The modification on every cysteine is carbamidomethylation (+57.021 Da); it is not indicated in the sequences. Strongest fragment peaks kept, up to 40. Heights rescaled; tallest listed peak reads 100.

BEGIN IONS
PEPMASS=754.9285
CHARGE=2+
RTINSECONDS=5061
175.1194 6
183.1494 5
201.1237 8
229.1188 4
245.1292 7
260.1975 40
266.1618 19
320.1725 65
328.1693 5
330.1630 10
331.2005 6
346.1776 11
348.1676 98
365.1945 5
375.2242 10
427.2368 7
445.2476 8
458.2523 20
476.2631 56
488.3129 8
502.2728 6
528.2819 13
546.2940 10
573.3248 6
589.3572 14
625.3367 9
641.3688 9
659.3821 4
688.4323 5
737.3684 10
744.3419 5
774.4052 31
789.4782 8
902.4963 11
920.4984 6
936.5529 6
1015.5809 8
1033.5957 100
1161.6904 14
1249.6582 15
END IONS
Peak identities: 201.1237 [internal TV], 229.1188 [internal ID], 245.1292 [internal PF], 260.1975 [y2], 266.1618 [internal HK], 320.1725 [a3], 328.1693 [internal PFT-H2O], 346.1776 [internal PFT], 348.1676 [b3], 375.2242 [y3], 445.2476 [internal PFTV], 458.2523 [b4-H2O], 476.2631 [b4], 488.3129 [y4], 502.2728 [b9-H2O^2], 546.2940 [internal PFTVT], 573.3248 [b5], 589.3572 [y5], 625.3367 [b11^2], 641.3688 [y11-NH3^2], 659.3821 [internal PFTVTI], 688.4323 [y6], 789.4782 [y7], 902.4963 [b8-H2O], 920.4984 [b8], 936.5529 [y8], 1015.5809 [y9-H2O], 1033.5957 [y9], 1161.6904 [y10], 1249.6582 [b11]
Assignment: LN[-17.0265]HKPFTVTIDIK, probability 65%
Neutral mass: 1507.842 Da

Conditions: Sample from Bombyx mori. Experimental condition: material: whole animal; time: pupa, day 3 post-pupation; stage: pupa. The peptides result from digestion with trypsin. The instrument in this experiment was Orbitrap Exploris 480; ions were fragmented by HCD.